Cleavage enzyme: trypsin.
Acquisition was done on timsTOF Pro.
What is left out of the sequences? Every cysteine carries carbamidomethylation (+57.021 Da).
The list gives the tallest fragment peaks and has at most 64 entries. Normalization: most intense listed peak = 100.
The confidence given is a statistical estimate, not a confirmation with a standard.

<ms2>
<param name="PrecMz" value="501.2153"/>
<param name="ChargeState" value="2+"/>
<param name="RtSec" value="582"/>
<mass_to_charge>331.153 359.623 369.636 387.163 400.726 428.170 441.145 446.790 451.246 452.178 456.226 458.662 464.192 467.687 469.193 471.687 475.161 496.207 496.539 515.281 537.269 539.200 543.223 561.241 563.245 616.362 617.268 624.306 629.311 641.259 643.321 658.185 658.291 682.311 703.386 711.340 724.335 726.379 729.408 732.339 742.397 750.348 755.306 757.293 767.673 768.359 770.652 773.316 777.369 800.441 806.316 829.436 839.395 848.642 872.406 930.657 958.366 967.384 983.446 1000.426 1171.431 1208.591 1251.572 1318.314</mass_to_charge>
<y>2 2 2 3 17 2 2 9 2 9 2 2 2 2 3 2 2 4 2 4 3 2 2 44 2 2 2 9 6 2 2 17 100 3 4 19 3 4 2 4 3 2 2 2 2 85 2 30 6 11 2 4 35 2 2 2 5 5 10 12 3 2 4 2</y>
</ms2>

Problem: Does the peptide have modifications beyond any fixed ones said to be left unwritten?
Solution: No modification to report.

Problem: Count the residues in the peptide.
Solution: 8 amino acid residues.

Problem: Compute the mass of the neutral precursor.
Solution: 1000.416 Da, the result of (m/z minus 1.00728) times 2.

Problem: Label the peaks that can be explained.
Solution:
| m/z | ion |
|---|---|
| 387.163 | y6++ |
| 464.192 | y3+ |
| 543.223 | y4-H2O+ |
| 561.241 | y4+ |
| 641.259 | y5-NH3+ |
| 658.291 | y5+ |
| 755.306 | y6-H2O+ |
| 773.316 | y6+ |

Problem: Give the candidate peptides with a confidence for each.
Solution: EVDPPCER - very high
Probable second peptide in the scan: YAGSSTNFR, charge 2, m/z 501.73; its peaks: y5+ 624.306, y6+ 711.340, y7+ 768.359, y8+ 839.395